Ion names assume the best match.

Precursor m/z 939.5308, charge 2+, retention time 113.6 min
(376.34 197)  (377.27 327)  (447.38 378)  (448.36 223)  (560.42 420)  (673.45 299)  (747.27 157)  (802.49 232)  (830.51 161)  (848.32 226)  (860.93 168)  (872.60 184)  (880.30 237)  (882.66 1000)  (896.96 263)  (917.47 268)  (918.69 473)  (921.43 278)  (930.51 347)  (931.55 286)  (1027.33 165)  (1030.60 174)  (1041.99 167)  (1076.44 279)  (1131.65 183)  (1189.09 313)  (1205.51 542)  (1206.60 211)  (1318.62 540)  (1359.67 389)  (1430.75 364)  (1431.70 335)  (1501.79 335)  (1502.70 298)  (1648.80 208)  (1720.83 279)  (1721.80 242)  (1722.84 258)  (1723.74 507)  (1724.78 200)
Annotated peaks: 376.34 (y1 +K(tmt)) | 447.38 (y2 +A) | 560.42 (y3 +L) | 673.45 (y4 +I) | 802.49 (y5 +E) | 931.55 (y6 +E) | 1030.60 (y7 +V) | 1131.65 (y8 +T) | 1359.67 (y9 +C(nem)) | 1430.75 (y10 +A) | 1501.79 (y11 +A) | 377.27 (b1 +(tmt)-F) | 747.27 (b4 +AAC(nem)) | 848.32 (b5 +T) | 1076.44 (b7 +VE) | 1205.51 (b8 +E) | 1318.62 (b9 +I) | 830.51 (b5-H2O) | 930.51 (prec-H2O++) | 1206.60 (b8 13C)
Likeliest peptide: (tmt)-FAAC(nem)TVEEILAK(tmt)
Assignment confidence: near certain
Modifications: a TMT 6/10/11-plex tag on the N-terminus, N-ethylmaleimide on C4 and a TMT 6/10/11-plex tag on K12
Calculated mass: 1877.0374 Da
Mass error: +5.1 ppm
Precursor neutral mass: 1877.047 Da

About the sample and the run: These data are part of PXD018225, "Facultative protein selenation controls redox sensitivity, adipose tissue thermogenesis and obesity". Sample organism: Mus musculus. Peptides were generated by digestion with trypsin. Measured on LTQ Orbitrap Velos (CID). Expect fragment mass errors of up to 0.5 m/z.